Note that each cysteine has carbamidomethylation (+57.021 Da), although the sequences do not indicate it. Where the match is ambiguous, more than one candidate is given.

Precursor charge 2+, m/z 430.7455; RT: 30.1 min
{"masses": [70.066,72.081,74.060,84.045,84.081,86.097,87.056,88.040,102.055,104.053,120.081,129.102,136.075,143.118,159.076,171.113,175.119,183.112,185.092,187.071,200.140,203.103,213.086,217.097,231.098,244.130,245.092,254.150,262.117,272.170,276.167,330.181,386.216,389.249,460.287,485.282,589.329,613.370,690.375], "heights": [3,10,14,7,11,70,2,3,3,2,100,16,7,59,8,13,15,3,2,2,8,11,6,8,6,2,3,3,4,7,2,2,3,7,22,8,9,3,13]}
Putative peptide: GLTEALTR (prob. 0.99)
Mods: none | Theoretical neutral mass: 859.4763 Da | Bond coverage: 6 of 7 | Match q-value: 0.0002 | Source protein: D-tagatose-1,6-bisphosphate aldolase subunit GatZ (gatZ, Q8X7H4) | Protein positions: 208-215 | Neutral mass: 859.476 Da | Residues the ladder does not order: G1-L2
Fragment annotation:
* 74.060 = Imm-T
* 84.045 = Imm-E-H2O
* 86.097 = Imm-L/I
* 102.055 = Imm-E
* 143.118 = a2
* 171.113 = b2
* 175.119 = y1
* 203.103 = int(TE-CO)
* 213.086 = int(TE-H2O)
* 231.098 = int(TE)
* 254.150 = b3-H2O
* 276.167 = y2
* 389.249 = y3
* 460.287 = y4
* 589.329 = y5
* 690.375 = y6

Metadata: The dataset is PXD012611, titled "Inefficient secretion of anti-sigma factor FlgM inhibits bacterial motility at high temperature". Sample species: Escherichia coli. The sample: run type: fraction series; material: cells; pool: peptides of all growth temperatures (37°C and 42°C); extract: high pH reversed-phase peptide fraction. The protein sample was treated with trypsin for digestion. MS used: Q Exactive.